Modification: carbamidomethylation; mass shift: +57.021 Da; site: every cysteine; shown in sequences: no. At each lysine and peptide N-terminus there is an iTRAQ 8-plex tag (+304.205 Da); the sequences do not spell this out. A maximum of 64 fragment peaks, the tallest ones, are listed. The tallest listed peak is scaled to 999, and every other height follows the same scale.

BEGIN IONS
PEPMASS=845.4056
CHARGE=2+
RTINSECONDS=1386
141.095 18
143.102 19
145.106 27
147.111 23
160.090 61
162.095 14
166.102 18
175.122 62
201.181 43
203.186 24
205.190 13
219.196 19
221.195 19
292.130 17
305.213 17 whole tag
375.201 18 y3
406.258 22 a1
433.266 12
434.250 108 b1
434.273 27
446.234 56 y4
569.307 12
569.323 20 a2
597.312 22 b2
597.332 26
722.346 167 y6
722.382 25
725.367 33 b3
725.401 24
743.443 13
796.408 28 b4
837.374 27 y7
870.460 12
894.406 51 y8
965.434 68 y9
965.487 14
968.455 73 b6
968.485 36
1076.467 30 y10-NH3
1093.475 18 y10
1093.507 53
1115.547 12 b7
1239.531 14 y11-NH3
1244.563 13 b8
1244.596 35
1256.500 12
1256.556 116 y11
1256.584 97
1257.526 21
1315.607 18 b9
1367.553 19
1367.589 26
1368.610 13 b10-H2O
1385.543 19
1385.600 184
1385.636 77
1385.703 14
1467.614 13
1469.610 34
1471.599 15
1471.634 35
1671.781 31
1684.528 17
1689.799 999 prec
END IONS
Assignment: EYQAGDFEAAER, probability 99%
Molecular formula: C66[13C]7H108N19[15N]O26
Mass error: +1.0 ppm
Share of listed intensity explained: 60%
Bond coverage: 9 of 11
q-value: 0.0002
Protein's organism: Mus musculus
Observed mass: 1688.797 Da
Order taken from the database: A10-R12

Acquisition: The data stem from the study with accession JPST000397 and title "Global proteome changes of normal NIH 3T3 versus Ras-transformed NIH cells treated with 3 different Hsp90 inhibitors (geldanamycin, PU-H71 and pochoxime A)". The sample is from Mus musculus. Recorded for this sample: material: cultured fibroblast cells; time: 24 h treatment; medium: DMEM with 10% fetal bovine serum; mixed in run: normal NIH-3T3 and Ras-transformed NIH-3T3 cells treated with vehicle (DMSO), geldanamycin, PU-H71 or pochoxime A. The proteins had been digested by trypsin. Instrument = TripleTOF 5600.